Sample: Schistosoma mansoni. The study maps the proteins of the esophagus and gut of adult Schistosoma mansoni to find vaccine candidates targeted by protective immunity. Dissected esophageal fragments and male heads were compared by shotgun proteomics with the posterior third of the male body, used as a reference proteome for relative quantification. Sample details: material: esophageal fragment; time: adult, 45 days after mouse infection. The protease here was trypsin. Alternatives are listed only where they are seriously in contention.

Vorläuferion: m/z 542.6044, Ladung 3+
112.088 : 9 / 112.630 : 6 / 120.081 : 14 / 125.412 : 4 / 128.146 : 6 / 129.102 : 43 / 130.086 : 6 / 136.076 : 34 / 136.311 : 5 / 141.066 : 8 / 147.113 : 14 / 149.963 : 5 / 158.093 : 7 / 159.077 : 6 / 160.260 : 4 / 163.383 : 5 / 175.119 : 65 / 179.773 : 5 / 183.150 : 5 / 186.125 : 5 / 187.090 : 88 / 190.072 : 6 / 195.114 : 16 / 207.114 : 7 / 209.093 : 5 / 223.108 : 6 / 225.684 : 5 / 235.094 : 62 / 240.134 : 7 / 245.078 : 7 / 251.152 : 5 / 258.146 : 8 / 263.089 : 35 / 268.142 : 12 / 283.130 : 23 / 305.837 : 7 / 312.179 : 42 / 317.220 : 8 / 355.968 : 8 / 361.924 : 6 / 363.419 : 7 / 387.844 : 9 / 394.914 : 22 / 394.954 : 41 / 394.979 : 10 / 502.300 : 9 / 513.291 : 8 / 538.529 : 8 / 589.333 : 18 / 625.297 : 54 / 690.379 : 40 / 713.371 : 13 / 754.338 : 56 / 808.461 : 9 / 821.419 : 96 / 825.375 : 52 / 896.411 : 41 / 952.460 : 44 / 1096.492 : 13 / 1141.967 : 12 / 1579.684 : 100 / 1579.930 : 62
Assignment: [Gln->pyro-Glu]-QRIEDEAAAEQARR
Estimated confidence: 99%
Precursor error: -0.2 ppm
Intensity explained: 25%
Bond coverage: 7 of 13
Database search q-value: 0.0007
Observed mass: 1624.791 Da
Residues the ladder does not order: Q1-R2, I3-D5, A9-E10, Q11-R13
Identified fragments:
175.119	y1
754.338	b6
625.297	b5
825.375	b7
896.411	b8
713.371	y6-17
1096.492	b10
268.142	b2
112.088	immonium R-17
513.291	y4-17
158.093	y1-17
Probably co-isolated: MMMTSGQAVK (2+), giving y1 147.113, b2 263.089, y3 317.220, y5 502.300, y6 589.333, y7 690.379, y8 821.419, y9 952.460